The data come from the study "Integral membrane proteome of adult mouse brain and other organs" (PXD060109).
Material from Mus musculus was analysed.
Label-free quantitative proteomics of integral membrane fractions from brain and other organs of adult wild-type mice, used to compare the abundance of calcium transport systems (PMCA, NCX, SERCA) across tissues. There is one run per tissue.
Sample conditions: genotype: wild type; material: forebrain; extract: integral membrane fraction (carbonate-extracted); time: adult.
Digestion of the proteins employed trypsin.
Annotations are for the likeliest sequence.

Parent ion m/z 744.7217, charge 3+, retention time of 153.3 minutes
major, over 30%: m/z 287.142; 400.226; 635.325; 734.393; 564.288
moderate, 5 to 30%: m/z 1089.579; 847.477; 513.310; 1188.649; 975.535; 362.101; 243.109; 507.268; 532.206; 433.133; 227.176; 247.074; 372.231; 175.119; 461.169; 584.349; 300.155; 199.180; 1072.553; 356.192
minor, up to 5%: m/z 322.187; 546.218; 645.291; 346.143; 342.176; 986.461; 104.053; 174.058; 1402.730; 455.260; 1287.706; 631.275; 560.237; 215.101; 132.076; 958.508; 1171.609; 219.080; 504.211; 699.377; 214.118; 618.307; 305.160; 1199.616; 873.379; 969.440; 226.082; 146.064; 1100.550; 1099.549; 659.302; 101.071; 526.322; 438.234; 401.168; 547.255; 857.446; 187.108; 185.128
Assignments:
m/z 175.119: y(1)
m/z 322.187: y(2)
m/z 507.268: y(4)
m/z 564.288: y(5)
m/z 635.325: y(6)
m/z 734.393: y(7)
m/z 847.477: y(8)
m/z 975.535: y(9)
m/z 1089.579: y(10)
m/z 1188.649: y(11)
m/z 1287.706: y(12)
m/z 1402.730: y(13)
m/z 174.058: b(1)
m/z 287.142: b(2)
m/z 400.226: b(3)
m/z 513.310: b(4)
m/z 584.349: b(5)
m/z 699.377: b(6)
m/z 305.160: y(2)-NH3
m/z 958.508: y(9)-NH3
m/z 1072.553: y(10)-NH3
m/z 146.064: a(1)
m/z 372.231: a(3)
m/z 185.128: int(LA)
m/z 187.108: int(DV-CO)
m/z 199.180: int(LL-CO)
m/z 214.118: int(VN)
m/z 215.101: int(DV)
m/z 219.080: int(DM-CO)
m/z 227.176: int(LL)
m/z 243.109: int(NQ)
m/z 247.074: int(DM)
m/z 300.155: int(LAD)
m/z 342.176: int(VNQ)
m/z 346.143: int(MDV)
m/z 356.192: int(NQL)
m/z 362.101: int(DMD)
m/z 455.260: int(VNQL)
m/z 461.169: int(DMDV)
m/z 101.071: immonium Q
m/z 104.053: immonium M
Peptide call: (+42.01)-MLLLADMDVVNQLVAGGQFR
Confidence: 0.99
Mods: acetylation on the N-terminus; Calculated monoisotopic mass: 2231.1442 Da; Mass error: -0.4 ppm; Share of listed intensity explained: 89%; Cleavages seen: 18 of 19; Organism: Mus musculus; Residues whose order the peaks leave open: G17-Q18